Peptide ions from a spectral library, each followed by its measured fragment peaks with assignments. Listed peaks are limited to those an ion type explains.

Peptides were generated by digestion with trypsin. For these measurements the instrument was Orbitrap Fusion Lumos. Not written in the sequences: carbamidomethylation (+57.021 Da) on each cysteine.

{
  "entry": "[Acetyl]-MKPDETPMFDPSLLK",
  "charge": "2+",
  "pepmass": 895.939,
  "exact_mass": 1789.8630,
  "peakList": [[1617.822,0.048,"y14"],[1489.720,0.226,"y13"],[1392.658,0.028,"y12"],[1277.642,0.051,"y11"],[1234.506,0.109,"b10"],[1148.594,0.074,"y10"],[1047.551,0.397,"y9"],[950.498,0.032,"y8"],[744.318,0.025,"b6"],[726.310,0.033,"b6-H2O"],[672.387,0.069,"y6"],[671.273,0.029,"int(PDETPM)"],[557.364,0.824,"y5"],[514.234,0.034,"b4"],[491.194,0.266,"int(PMFD)"],[470.222,0.024,"int(KPDE)"],[443.178,0.184,"int(PDET)"],[411.258,0.070,"int(PSLL)"],[399.206,0.025,"b3"],[373.279,0.038,"y3"],[346.122,0.024,"int(DET)"],[342.128,0.138,"int(PDE)"],[298.175,0.122,"int(PSL)"],[280.164,0.065,"int(PSL-H2O)"],[260.196,0.101,"y2"],[147.112,0.083,"y1"],[130.086,0.045,"y1-NH3"],[129.102,1.000,"y1-H2O"]]
}
Estimated probability: 99%

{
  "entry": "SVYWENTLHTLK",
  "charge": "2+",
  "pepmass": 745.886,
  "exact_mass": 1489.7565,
  "peakList": [[1304.662,0.542,"y10"],[1286.652,0.069,"y10-H2O"],[1141.597,0.764,"y9"],[1124.572,0.158,"y9-NH3"],[1123.580,0.141,"y9-H2O"],[955.519,0.823,"y8"],[937.505,0.266,"y8-H2O"],[826.477,0.434,"y7"],[808.472,0.044,"y7-H2O"],[712.435,0.116,"y6"],[694.426,0.030,"y6-H2O"],[665.296,0.027,"b5"],[611.388,0.119,"y5"],[536.250,0.060,"b4"],[508.253,0.027,"a4"],[498.303,0.334,"y4"],[480.293,0.129,"y4-H2O"],[479.190,0.038,"int(YWE)"],[466.239,0.040,"int(NTLH)"],[361.244,0.178,"y3"],[352.197,0.059,"int(TLH)"],[350.152,0.198,"int(YW)"],[322.154,0.305,"int(YW-CO)"],[316.129,0.063,"int(WE)"],[260.197,0.073,"y2"],[239.114,0.071,"int(HT)"],[187.107,0.356,"b2"],[159.112,0.809,"a2"],[159.091,0.270,"imm W"],[147.113,0.130,"y1"],[136.076,1.000,"imm Y"],[130.086,0.054,"y1-NH3"],[129.102,0.063,"y1-H2O"],[110.071,0.060,"imm H"]]
}
Estimated probability: 99%

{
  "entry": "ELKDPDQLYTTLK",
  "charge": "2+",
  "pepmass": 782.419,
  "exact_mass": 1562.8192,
  "peakList": [[1321.694,0.156,"y11"],[1193.603,0.348,"y10"],[1176.578,0.026,"y10-NH3"],[1175.588,0.025,"y10-H2O"],[1078.575,0.892,"y9"],[981.517,0.077,"y8"],[939.470,0.035,"b8"],[921.465,0.050,"b8-H2O"],[866.499,0.066,"y7"],[849.468,0.050,"y7-NH3"],[808.375,0.044,"b7-H2O"],[738.437,0.093,"y6"],[680.321,0.026,"b6-H2O"],[625.355,0.178,"y5"],[617.292,0.093,"int(PDQLY)"],[539.796,0.024,"y9 2+"],[486.255,0.186,"b4"],[468.244,0.423,"b4-H2O"],[462.292,0.167,"y4"],[461.237,0.024,"b8-H2O 2+"],[456.172,0.031,"int(DPDQ)"],[454.227,0.120,"int(PDQL)"],[371.228,0.023,"b3"],[361.244,0.097,"y3"],[357.215,0.040,"int(LKD)"],[353.217,0.038,"b3-H2O"],[341.145,0.166,"int(PDQ)"],[260.196,0.106,"y2"],[244.129,0.080,"int(KD)"],[243.133,0.030,"b2"],[242.186,0.064,"y2-H2O"],[225.122,0.028,"b2-H2O"],[215.139,0.265,"a2"],[213.087,0.033,"int(DP)"],[185.092,0.041,"int(DP-CO)"],[147.113,0.118,"y1"],[136.075,0.075,"imm Y"],[130.086,0.070,"y1-NH3"],[129.102,1.000,"y1-H2O"]]
}
Estimated probability: 99%

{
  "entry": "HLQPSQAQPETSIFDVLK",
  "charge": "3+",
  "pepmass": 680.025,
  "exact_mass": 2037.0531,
  "peakList": [[1148.618,1.000,"y10"],[1130.604,0.140,"y10-H2O"],[1051.561,0.128,"y9"],[1033.556,0.038,"y9-H2O"],[922.521,0.339,"y8"],[890.445,0.311,"b8"],[821.477,0.125,"y7"],[762.388,0.452,"b7"],[745.361,0.040,"b7-NH3"],[744.372,0.074,"b7-H2O"],[734.436,0.092,"y6"],[691.351,0.477,"b6"],[675.333,0.035,"int(PETSIF)"],[673.340,0.342,"b6-H2O"],[621.364,0.164,"y5"],[563.293,0.166,"b5"],[545.282,0.394,"b5-H2O"],[528.265,0.051,"int(PETSI)"],[512.247,0.052,"int(PSQAQ)"],[474.289,0.054,"y4"],[463.220,0.032,"int(SIFD)"],[415.183,0.032,"int(PETS)"],[379.208,0.323,"b3"],[361.197,0.293,"b3-H2O"],[359.264,0.062,"y3"],[328.150,0.087,"int(PET)"],[313.148,0.054,"int(QPS)"],[310.138,0.047,"int(PET-H2O)"],[295.140,0.041,"int(QPS-H2O)"],[260.196,0.076,"y2"],[251.149,0.124,"b2"],[227.102,0.151,"int(PE)"],[201.123,0.040,"int(SI)"],[200.102,0.088,"int(QA)"],[199.107,0.110,"int(PE-CO)"],[173.128,0.058,"int(SI-CO)"],[147.113,0.069,"y1"],[129.102,0.045,"y1-H2O"],[110.071,0.083,"imm H"],[101.071,0.133,"imm Q"]]
}
Estimated probability: 99%